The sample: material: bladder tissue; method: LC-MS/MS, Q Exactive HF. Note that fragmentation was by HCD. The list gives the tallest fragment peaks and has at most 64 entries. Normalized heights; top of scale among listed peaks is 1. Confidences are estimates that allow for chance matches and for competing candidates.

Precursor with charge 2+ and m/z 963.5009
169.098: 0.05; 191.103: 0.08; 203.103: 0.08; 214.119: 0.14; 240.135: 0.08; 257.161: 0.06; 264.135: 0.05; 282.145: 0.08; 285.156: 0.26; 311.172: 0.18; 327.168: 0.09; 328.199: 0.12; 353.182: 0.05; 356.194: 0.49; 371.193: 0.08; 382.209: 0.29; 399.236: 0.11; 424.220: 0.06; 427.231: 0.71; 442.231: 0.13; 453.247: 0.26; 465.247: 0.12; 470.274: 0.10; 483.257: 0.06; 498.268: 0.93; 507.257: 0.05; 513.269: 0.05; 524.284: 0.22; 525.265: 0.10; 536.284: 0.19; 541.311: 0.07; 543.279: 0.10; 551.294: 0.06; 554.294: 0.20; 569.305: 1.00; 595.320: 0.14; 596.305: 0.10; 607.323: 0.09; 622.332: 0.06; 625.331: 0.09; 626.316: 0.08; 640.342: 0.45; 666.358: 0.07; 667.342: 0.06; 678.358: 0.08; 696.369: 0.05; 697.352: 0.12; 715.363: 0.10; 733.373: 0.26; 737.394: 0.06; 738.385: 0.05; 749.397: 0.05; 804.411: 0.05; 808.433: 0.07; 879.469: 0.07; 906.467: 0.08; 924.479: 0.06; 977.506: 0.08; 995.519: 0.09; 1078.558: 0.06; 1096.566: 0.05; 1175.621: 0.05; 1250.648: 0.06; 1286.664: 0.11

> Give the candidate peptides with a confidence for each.
AAAAAAAAAPAAAATAPTTAATTA
ID confidence: firm

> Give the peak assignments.
569.305 b8, 498.268 b7, 427.231 b6, 356.194 b5, 640.342 b9, 382.209 internal PAAAA, 733.373 y8, 285.156 b4, 311.172 internal AAAP, 214.119 b3, 442.231 internal PTTAA, 328.199 a5, 1286.664 y15, 399.236 a6, 715.363 y8-H2O, 543.279 internal PTTAAT, 470.274 a7, 191.103 y2, 371.193 internal TAPT, 203.103 internal TT, 240.135 internal AAP, 541.311 a8, 808.433 b11, 879.469 b12, 737.394 b10, 622.332 b9-H2O, 257.161 a4, 483.257 internal PAAAAT, 551.294 b8-H2O, 1175.621 b16-H2O, 804.411 y9, 169.098 internal AP

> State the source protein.
Signal recognition particle 14 kDa protein (SRP14, P37108), residues 108 to 131.

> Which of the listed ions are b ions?
b3, b4, b5, b6, b7, b8, b9, b10, b11 and b12.